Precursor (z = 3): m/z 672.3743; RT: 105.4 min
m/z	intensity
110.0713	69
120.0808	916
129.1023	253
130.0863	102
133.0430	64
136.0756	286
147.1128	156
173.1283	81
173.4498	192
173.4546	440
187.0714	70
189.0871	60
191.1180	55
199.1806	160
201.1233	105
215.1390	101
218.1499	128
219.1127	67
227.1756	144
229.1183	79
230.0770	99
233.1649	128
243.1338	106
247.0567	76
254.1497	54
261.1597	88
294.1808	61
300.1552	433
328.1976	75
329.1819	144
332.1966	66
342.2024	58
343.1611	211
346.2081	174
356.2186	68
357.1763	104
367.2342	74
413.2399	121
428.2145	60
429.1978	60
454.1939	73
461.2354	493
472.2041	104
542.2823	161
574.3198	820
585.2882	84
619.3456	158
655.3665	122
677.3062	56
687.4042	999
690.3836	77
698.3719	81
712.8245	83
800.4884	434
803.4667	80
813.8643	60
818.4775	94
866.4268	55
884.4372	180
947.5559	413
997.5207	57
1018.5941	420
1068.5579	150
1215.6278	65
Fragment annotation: y1 at 147.1128, y2 at 218.1499, y3 at 346.2081, y4 at 461.2354, y5 at 574.3198, y6 at 687.4042, y7 at 800.4884, y8 at 947.5559, y9 at 1018.5941, b2 at 187.0714, b3 at 300.1552, b4 at 413.2399, b5 at 542.2823, b6 at 655.3665, b8 at 884.4372, b9 at 997.5207, b10 at 1068.5579, b11 at 1215.6278, y1-H2O at 129.1023, y1-NH3 at 130.0863, y2-NH3 at 201.1233, y3-H2O at 328.1976, y3-NH3 at 329.1819, b8-H2O at 866.4268, int AF-CO at 191.1180, int LL-CO at 199.1806, int LE-CO at 215.1390, int AF at 219.1127, int LL at 227.1756, int DL at 229.1183, int ND at 230.0770, int FL-CO at 233.1649, int LE at 243.1338, int FL at 261.1597, int IAF at 332.1966, int DLL at 342.2024, int LND at 343.1611, int LLE at 356.2186, int ELN at 357.1763, int LDQA at 428.2145, int ELND at 472.2041, Imm-F at 120.0808
Assignment: ADLLELNDIAFLLLDQAK (almost certain)
Mods: none
Precursor error: +1.2 ppm
Protein match: Chaperone protein HtpG (htpG, A0AA86AMI3)
Protein's organism: Sulfurospirillum multivorans
Neutral mass: 2014.101 Da
Order taken from the database: A1-D2, N7-D8

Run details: Species in the dataset: Sulfurospirillum multivorans and Sulfurospirillum cavolei NBRC 109482. The sample: material: cells; extract: crude extract, short SDS gel cleanup. The digesting enzyme was trypsin. How were the spectra acquired? On Orbitrap Fusion, using HCD.